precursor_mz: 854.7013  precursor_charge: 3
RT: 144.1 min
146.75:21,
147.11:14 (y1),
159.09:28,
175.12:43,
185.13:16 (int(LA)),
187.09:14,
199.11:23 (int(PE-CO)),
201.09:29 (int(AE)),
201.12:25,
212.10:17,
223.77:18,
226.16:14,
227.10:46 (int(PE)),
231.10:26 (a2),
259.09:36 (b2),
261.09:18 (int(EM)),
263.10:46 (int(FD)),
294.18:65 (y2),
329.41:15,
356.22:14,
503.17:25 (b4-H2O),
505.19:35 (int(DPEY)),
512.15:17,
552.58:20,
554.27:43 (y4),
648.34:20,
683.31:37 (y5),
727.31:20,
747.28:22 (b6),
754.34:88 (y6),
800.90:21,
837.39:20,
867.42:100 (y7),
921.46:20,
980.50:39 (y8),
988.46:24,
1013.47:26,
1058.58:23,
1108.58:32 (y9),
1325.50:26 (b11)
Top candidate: EEFDPEYDNDAEQLLAEMEFK 0.99
Calculated mass: 2561.0792 Da
Explained intensity: 65%
Bond coverage: 11 of 20
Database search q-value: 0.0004
Precursor neutral mass: 2561.082 Da
Residues whose order the peaks leave open: F3-E6, Y7-A11, M18-E19

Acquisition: The origin of the sample is Arabidopsis thaliana. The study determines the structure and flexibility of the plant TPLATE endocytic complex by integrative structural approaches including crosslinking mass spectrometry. Proteins were subjected to digestion with trypsin.